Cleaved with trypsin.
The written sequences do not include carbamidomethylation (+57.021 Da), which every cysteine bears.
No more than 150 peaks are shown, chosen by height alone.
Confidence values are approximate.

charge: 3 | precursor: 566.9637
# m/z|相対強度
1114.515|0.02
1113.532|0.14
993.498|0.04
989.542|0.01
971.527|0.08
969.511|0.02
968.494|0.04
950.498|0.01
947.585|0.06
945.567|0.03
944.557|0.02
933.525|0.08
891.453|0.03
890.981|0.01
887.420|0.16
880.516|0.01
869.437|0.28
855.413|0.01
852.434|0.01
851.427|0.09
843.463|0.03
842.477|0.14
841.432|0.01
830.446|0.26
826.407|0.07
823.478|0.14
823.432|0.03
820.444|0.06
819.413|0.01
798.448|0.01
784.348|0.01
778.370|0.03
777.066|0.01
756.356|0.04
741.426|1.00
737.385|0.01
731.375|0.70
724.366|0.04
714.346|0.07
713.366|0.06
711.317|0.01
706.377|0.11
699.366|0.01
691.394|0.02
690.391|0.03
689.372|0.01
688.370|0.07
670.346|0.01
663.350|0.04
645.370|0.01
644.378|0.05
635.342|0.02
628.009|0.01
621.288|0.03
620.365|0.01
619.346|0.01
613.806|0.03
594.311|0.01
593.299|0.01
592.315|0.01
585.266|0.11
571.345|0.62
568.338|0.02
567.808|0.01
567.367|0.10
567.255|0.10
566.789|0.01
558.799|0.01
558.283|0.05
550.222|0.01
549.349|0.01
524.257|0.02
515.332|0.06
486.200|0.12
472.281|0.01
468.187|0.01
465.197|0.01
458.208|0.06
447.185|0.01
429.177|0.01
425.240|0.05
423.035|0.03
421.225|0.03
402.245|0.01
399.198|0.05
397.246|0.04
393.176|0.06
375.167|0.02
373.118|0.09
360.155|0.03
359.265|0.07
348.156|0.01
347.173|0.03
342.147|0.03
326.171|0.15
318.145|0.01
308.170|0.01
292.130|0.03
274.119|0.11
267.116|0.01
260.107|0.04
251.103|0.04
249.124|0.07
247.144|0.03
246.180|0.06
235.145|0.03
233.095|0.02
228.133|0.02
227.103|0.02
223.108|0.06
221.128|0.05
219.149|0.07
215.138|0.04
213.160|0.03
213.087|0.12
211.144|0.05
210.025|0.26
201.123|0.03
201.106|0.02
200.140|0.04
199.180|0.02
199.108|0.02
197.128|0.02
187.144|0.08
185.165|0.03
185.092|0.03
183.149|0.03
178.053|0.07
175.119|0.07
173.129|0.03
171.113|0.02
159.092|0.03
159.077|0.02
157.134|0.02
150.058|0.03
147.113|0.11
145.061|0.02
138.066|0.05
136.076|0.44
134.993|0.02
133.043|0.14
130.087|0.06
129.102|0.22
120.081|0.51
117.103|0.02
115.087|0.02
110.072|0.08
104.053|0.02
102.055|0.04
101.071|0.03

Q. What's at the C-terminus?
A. K, that is, lysine.

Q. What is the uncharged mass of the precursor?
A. 1697.869 Da, obtained as 3 × (m/z − 1.00728).

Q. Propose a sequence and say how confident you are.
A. IKETFSYVCPDIVK
Match probability: 0.99

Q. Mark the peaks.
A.
147.113  y1
246.180  y2
359.265  y3
571.345  y5
731.375  y6
830.446  y7
993.498  y8
472.281  b4
619.346  b5
706.377  b6
869.437  b7
129.102  y1-H2O
130.087  y1-NH3
713.366  y6-H2O
714.346  y6-NH3
688.370  b6-H2O
851.427  b7-H2O
950.498  b8-H2O
326.171  PDI internal
373.118  CPD internal
425.240  PDIV internal
465.197  ETFS internal
486.200  CPDI internal
102.055  Imm-E
120.081  Imm-F
133.043  Imm-C(cam)
136.076  Imm-Y
689.372  b6-H2O isotope
852.434  b7-H2O isotope

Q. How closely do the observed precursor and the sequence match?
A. Error -0.3 ppm vs. calculated m/z 566.9639.

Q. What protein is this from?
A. Actinrelated protein 3, putative (ACA1_396540, L8HDK5), residues 236 to 249.

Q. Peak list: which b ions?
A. b4, b5, b6 and b7.